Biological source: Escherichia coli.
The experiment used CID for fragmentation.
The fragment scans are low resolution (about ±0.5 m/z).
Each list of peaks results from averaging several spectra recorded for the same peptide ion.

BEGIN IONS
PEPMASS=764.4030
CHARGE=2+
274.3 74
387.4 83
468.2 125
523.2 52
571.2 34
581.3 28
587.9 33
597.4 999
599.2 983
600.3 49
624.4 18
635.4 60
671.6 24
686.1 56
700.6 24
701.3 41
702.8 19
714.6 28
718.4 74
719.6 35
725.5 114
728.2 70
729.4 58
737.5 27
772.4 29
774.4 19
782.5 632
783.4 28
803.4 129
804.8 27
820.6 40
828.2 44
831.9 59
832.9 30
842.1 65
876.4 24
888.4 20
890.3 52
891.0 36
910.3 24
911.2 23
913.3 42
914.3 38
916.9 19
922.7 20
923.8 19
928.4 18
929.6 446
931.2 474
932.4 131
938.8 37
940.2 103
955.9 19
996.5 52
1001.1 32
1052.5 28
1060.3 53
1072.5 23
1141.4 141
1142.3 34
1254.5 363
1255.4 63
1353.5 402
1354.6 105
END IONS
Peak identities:
274.3	y2
387.4	y3
468.2	b4
571.2	a5
581.3	b5-H2O
587.9	y10++
597.4	y5
599.2	b5
600.3	b5 isotope
718.4	a6
725.5	y6
728.2	b6-H2O
782.5	y7
783.4	y7 isotope
803.4	b7
913.3	b8-H2O
929.6	y8
931.2	b8
1141.4	b10
1142.3	b10 isotope
1254.5	b11
1255.4	b11 isotope
1353.5	b12
1354.6	b12 isotope
Best candidate: Q[Gln->pyro-Glu]LENMFGQPLLVR
Est. probability: 0.99
Modifications: cyclisation to pyroglutamate on Q1
Chemical formula: C69H110N18O19S
Monoisotopic mass: 1526.7915 Da
Bonds covered: 9 of 12
Order not fixed by the main ion series: Q1-E3, P9-L10